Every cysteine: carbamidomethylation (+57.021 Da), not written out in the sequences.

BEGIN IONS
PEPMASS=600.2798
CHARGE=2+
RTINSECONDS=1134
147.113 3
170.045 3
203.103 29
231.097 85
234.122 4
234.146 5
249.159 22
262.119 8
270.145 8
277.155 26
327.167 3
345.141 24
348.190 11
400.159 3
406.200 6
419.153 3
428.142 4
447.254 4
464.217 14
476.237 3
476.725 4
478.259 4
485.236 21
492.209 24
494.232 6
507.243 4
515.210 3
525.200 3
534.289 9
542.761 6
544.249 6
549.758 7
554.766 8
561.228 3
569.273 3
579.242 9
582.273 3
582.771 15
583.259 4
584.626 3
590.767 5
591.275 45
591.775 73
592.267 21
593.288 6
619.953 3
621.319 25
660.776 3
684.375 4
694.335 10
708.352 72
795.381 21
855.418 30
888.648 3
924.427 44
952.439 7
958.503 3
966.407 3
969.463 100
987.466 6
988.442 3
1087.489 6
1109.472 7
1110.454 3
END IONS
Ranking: {"TENFSSSVNSK": "high, 99%"}
Modifications: none
Elemental formula: C49H78N14O21
Mass error: -1.3 ppm
Observed mass: 1198.545 Da
Residues whose order the peaks leave open: none
Ion assignments: 147.11 y1, 234.15 y2, 348.19 y3, 447.25 y4, 534.29 y5, 621.32 y6, 708.35 y7, 855.42 y8, 969.46 y9, 485.24 y9²⁺, 549.76 y10²⁺, 231.10 b2, 345.14 b3, 492.21 b4, 579.24 b5, 966.41 b9, 952.44 y9-NH3, 476.24 y9-H2O²⁺, 476.73 y9-NH3²⁺, 561.23 b5-H2O, 203.10 a2, 464.22 a4, 591.28 parent-H2O²⁺, 591.78 parent-NH3²⁺, 234.12 int NF-CO, 262.12 int NF

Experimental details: Conditions of this sample: run type: standard. Dissociation method: HCD. The sample consists of synthetic peptides.